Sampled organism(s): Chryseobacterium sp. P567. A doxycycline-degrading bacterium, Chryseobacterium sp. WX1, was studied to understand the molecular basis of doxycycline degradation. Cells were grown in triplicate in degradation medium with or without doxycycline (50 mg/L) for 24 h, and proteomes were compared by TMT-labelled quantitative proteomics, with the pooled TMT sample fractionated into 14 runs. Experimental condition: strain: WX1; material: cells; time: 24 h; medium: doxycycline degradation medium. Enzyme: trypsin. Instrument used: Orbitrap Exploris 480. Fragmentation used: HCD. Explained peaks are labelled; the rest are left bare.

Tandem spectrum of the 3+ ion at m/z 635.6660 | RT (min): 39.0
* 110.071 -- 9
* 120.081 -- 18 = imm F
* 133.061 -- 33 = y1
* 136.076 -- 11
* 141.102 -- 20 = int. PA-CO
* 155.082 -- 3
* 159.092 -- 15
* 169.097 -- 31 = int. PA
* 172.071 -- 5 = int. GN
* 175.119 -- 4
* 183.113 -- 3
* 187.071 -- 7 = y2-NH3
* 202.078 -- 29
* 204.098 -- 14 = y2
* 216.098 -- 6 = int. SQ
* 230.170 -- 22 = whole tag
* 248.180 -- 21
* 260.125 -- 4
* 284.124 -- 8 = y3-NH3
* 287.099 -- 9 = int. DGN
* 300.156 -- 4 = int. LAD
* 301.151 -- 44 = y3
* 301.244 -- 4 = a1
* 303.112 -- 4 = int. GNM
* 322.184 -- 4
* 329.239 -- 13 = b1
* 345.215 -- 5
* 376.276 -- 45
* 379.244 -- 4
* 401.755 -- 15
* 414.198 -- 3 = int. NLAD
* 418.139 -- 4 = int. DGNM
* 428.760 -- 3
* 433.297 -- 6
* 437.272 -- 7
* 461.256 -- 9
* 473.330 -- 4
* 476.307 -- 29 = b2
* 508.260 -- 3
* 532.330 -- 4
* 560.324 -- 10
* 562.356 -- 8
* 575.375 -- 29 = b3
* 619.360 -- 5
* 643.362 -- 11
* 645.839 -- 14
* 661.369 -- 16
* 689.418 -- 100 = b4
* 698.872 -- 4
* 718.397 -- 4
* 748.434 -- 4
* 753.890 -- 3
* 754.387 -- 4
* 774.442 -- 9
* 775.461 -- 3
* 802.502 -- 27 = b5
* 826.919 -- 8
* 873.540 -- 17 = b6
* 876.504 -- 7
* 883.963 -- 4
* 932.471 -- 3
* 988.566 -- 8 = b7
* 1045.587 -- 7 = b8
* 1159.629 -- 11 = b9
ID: [TMT6plex]-VFVNLADGNMVSQPAN (confidence 90%)
Modified residues: a TMT 6/10/11-plex tag on the N-terminus
Backbone bonds with an ion: 12 of 15
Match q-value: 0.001
Protein match: T9SS type A sorting domain-containing protein (EU348_08870, A0A411DLN1)
Measured neutral mass: 1903.976 Da
Stretches of unproven order: M10-Q13